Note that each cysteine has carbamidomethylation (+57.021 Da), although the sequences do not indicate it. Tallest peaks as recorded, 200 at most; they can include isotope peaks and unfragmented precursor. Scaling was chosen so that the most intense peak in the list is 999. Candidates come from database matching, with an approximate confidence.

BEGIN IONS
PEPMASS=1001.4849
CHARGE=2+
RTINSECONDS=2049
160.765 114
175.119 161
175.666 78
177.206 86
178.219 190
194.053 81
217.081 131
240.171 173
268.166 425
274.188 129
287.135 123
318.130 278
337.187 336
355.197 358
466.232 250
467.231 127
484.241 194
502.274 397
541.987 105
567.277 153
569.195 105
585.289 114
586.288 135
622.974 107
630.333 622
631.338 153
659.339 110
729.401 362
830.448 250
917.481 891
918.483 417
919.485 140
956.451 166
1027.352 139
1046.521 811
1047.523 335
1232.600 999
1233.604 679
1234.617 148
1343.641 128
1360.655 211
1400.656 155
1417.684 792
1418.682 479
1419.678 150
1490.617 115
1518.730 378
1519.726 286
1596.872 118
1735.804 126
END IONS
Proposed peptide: (+26)-AGISETGQWESTVQNNVR 0.80
Precursor neutral mass: 2000.955 Da
Identified fragments: {"175.119": "y1 +R", "274.188": "y2 +V", "502.274": "y4 +NN", "630.333": "y5 +Q", "729.401": "y6 +V", "830.448": "y7 +T", "917.481": "y8 +S", "1046.521": "y9 +E", "1232.600": "y10 +W", "1360.655": "y11 +Q", "1417.684": "y12 +G", "1518.730": "y13 +T", "268.166": "b3 +(+26)-AGI", "355.197": "b4 +S", "484.241": "b5 +E", "585.289": "b6 +T", "956.451": "b9 +GQW", "1343.641": "y11-NH3", "1400.656": "y12-NH3", "337.187": "b4-H2O", "466.232": "b5-H2O", "567.277": "b6-H2O", "240.171": "a3", "217.081": "int(SE)", "287.135": "int(TGQ)", "318.130": "int(SET)", "467.231": "b5-H2O isotope", "631.338": "y5 isotope", "918.483": "y8 isotope", "919.485": "y8 2nd isotope", "1047.523": "y9 isotope", "1233.604": "y10 isotope", "1234.617": "y10 2nd isotope", "1418.682": "y12 isotope", "1419.678": "y12 2nd isotope", "1519.726": "y13 isotope"}

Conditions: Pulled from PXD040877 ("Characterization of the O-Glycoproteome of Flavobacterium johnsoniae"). Sample species: Flavobacterium johnsoniae UW101. Experimental condition: strain: UW101; extract: SDS-PAGE gel bands, trypsin digest. Cleaved with trypsin. The measurements were made on Orbitrap Fusion Lumos.